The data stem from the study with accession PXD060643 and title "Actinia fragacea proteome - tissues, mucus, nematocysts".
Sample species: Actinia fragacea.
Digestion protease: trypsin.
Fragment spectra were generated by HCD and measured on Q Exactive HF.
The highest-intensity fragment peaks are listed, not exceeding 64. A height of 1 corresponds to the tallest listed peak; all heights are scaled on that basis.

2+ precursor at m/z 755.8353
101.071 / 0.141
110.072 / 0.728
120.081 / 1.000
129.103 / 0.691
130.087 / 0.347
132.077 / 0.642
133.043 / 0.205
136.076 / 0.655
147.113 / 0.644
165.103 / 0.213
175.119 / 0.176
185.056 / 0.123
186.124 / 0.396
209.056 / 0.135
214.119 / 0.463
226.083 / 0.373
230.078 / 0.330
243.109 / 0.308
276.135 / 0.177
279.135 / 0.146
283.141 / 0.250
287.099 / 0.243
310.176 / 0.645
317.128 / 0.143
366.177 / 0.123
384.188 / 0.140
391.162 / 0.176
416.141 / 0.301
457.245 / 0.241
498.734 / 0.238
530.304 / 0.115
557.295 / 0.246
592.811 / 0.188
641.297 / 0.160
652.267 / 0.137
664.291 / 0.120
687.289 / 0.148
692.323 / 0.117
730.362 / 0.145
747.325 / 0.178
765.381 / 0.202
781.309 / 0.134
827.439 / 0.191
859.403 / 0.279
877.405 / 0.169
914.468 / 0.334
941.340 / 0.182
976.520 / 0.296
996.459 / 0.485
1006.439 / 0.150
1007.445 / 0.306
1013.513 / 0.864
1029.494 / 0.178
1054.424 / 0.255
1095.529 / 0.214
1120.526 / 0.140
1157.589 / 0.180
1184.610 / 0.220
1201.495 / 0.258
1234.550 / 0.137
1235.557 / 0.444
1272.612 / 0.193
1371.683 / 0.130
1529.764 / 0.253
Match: DNGEVHEC[Carbamidomethyl]LFYK
Probability correct: 99%
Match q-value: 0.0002 | Precursor neutral mass: 1509.656 Da | Stretches of unproven order: D1-N2
Peak labels: 147.113 -> y1; 310.176 -> y2; 457.245 -> y3; 730.362 -> y5; 859.403 -> y6; 996.459 -> y7; 498.734 -> y7 2+; 1095.529 -> y8; 641.297 -> y10 2+; 230.078 -> b2; 287.099 -> b3; 416.141 -> b4; 652.267 -> b6; 781.309 -> b7; 391.162 -> b7 2+; 941.340 -> b8; 1054.424 -> b9; 1201.495 -> b10; 129.103 -> y1-H2O; 130.087 -> y1-NH3; 747.325 -> prec-NH3 2+; 366.177 -> int. EVH; 110.072 -> imm H; 120.081 -> imm F; 133.043 -> imm C(cam); 136.076 -> imm Y
Likely co-fragmented peptide: NQPGQTISAVDKDSPAEQGGLR, charge 3, m/z 756.71; its peaks: 175.119 -> y1; 243.109 -> b2; 530.304 -> y5; 827.439 -> y8; 914.468 -> y9; 1029.494 -> y10; 1157.589 -> y11; 1272.612 -> y12; 1371.683 -> y13; 1529.764 -> y15